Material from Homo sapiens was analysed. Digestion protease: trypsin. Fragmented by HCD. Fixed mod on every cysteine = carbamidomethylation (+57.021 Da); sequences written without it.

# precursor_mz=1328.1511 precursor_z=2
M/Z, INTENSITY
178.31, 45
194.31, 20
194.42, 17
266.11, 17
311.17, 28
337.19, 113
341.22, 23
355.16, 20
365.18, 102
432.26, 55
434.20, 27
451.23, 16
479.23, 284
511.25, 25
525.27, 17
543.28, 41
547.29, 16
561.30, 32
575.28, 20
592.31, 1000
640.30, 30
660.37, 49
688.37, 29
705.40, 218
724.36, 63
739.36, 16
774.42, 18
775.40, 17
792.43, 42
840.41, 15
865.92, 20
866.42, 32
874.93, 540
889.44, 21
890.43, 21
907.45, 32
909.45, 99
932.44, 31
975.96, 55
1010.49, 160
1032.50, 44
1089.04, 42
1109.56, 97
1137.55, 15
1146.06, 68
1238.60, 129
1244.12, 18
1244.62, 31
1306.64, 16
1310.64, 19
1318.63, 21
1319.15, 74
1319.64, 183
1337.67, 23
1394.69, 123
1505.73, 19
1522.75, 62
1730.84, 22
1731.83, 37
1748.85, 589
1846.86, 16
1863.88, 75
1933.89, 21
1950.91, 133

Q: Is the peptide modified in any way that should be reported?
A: Yes, the peptide carries cyclisation to pyroglutamate on the N-terminus.

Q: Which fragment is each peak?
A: 432.26 (y3 +REK); 561.30 (y4 +E); 724.36 (y5 +Y); 909.45 (y7 +GQ); 1010.49 (y8 +T); 1109.56 (y9 +V); 1238.60 (y10 +E); 1337.67 (y11 +V); 1394.69 (y12 +G); 1522.75 (y13 +Q); 1748.85 (y15 +PE); 874.93 (y15(2+)); 1863.88 (y16 +D); 932.44 (y16(2+)); 1950.91 (y17 +S); 975.96 (y17(2+)); 1032.50 (y18(2+) +L); 1089.04 (y19(2+) +L); 1146.06 (y20(2+) +N); 1244.12 (y22(2+) +PV); 266.11 (b3 +[Gln->pyro-Glu]-QGP); 365.18 (b4 +V); 479.23 (b5 +N); 592.31 (b6 +L); 705.40 (b7 +L); 792.43 (b8 +S); 907.45 (b9 +D); 1318.63 (b13); 1505.73 (y13-NH3); 1730.84 (y15-H2O); 1731.83 (y15-NH3); 865.92 (y15-H2O(2+)); 866.42 (y15-NH3(2+)); 1846.86 (y16-NH3); 1933.89 (y17-NH3); 1137.55 (y20-NH3(2+)); 575.28 (b6-NH3); 688.37 (b7-NH3); 774.42 (b8-H2O); 775.40 (b8-NH3); 889.44 (b9-H2O); 890.43 (b9-NH3); 337.19 (a4); 451.23 (a5); 1319.15 (precursor-H2O(2+)); 1319.64 (precursor-NH3(2+)); 311.17 (PVN internal); 341.22 (NLL internal); 355.16 (PEQ internal); 511.25 (PEQGV internal); 640.30 (PEQGVE internal); 1244.62 (y22(2+)+i)

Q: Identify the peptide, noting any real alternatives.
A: [Gln->pyro-Glu]-QGPVNLLSDPEQGVEVTGQYEREK
Certainty: 0.99